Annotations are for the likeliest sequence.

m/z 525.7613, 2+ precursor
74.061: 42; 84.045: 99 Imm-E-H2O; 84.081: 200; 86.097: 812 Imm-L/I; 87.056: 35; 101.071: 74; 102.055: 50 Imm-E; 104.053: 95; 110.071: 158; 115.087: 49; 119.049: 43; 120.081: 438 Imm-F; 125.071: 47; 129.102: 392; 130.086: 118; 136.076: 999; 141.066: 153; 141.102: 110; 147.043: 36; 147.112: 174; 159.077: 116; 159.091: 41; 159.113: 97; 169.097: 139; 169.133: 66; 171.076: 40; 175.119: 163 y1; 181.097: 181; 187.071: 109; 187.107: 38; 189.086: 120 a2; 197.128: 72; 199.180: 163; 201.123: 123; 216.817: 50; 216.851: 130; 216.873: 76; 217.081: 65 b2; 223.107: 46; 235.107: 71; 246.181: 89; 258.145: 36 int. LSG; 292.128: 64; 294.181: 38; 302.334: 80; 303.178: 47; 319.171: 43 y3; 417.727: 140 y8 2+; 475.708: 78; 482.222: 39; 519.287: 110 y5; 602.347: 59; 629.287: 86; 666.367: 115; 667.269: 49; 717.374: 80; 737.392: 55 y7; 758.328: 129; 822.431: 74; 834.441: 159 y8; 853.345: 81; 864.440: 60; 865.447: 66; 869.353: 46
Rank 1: SEPAFSLSGR
Chance of being right: 80%
Competing matches: ADFDNLEVK 10%
Another sequence also explains some of the peaks.
Measured neutral mass: 1049.508 Da

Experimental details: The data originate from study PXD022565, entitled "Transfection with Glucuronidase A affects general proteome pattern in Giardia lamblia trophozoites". The sample material stems from Giardia duodenalis assemblage B. Recorded for this sample: strain: WBC6; material: trophozoites; genotype: wild type (untransfected); medium: modified TYI-S-33. Digestion was done with trypsin. MS/MS on Q Exactive HF, fragmentation by HCD.